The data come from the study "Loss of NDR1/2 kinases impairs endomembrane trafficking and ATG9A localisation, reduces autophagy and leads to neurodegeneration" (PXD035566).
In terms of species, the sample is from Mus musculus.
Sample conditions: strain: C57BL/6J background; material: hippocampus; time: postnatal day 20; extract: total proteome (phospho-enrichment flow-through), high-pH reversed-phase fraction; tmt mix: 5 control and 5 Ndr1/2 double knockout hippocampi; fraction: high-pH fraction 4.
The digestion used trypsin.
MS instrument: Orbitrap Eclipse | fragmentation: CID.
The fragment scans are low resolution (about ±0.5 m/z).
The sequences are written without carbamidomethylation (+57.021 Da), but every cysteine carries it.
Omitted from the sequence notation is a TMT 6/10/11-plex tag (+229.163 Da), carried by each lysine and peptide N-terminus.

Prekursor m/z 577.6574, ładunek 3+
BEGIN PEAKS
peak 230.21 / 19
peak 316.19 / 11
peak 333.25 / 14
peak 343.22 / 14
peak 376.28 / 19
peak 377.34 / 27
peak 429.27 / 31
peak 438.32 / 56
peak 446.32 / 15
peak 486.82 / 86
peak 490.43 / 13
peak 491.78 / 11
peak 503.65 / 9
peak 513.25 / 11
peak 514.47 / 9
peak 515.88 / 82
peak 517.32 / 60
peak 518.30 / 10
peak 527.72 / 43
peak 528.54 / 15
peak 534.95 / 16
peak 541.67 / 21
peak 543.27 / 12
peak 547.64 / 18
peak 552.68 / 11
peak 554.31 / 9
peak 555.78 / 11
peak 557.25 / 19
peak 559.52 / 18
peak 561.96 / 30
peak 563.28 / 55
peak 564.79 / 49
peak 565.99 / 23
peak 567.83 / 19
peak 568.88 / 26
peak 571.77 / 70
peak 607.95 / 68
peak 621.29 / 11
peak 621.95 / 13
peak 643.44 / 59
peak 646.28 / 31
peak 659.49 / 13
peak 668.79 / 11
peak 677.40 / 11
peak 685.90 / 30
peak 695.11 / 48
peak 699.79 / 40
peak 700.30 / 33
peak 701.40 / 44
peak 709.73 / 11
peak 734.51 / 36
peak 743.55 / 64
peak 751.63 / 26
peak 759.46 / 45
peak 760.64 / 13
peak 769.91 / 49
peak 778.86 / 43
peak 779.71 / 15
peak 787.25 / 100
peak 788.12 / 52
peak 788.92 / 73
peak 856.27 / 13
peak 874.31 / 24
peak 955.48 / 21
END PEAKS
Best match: LAGTERDLEAISAR
Chance of being right: 99%
Precursor error: -1.3 ppm; Intensity explained: 45%; Cleavages seen: 11 of 13; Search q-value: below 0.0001; Source protein: Spectrin beta chain (Sptbn2, Q68FG2); Neutral mass: 1729.950 Da
What each peak is: y3-NH3 = 316.19, y3 = 333.25, b1 = 343.22, y4 = 446.32, b7²⁺ = 486.82, y9²⁺ = 515.88, y5 = 517.32, y5 M+1 = 518.30, b8²⁺ = 543.27, b4-H2O = 554.31, parent-H2O³⁺ = 571.77, b9²⁺ = 607.95, b10²⁺ = 643.44, y6 = 646.28, y12²⁺ = 659.49, y13²⁺ = 695.11, b11²⁺ = 699.79, b5 = 701.40, b12²⁺ = 743.55, y7 = 759.46, y7 M+1 = 760.64, b13²⁺ = 778.86, y8 = 874.31